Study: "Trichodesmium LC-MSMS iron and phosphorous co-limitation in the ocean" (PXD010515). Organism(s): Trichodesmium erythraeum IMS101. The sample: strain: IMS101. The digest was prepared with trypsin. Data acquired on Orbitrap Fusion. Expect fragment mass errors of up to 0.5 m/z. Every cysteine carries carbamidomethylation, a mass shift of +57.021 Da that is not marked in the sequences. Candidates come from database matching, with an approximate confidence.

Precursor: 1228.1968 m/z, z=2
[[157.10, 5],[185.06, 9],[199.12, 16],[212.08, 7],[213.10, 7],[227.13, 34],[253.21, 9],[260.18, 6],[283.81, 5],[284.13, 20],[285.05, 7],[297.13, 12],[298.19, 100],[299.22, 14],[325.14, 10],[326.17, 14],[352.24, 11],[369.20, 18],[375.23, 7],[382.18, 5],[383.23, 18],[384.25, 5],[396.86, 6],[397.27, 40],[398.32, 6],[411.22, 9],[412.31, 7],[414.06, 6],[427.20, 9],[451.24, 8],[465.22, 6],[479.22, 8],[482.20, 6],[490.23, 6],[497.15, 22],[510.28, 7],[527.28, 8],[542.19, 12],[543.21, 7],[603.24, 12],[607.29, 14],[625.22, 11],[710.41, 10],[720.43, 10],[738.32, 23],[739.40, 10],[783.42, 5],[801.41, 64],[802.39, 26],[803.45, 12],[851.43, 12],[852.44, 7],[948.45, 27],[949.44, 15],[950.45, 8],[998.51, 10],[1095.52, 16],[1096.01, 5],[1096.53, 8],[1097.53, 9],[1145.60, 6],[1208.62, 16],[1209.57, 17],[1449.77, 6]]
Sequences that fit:
1) ILALVPGGIGDQILFFPTLDDLK | confident
Mods: none; Theoretical neutral mass: 2454.3774 Da; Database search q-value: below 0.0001; From protein: Glycosyl transferase, family 9 (Tery_0610, Q118M0); Position in protein: 3-25; Neutral mass: 2454.379 Da; Order not fixed by the main ion series: G7-D11, Q12-I13, P17-T18, L22-K23
Identified fragments:
298.19 b3
801.41 y7
227.13 b2
948.45 y8
802.39 y7 M+1
383.23 a4
199.12 a2
1208.62 y10
1095.52 y9
949.44 y8 M+1
607.29 b6
603.24 y5
411.22 b4
510.28 b5
375.23 y3
1449.77 y12
260.18 y2
490.23 y4
482.20 a5
783.42 y7-H2O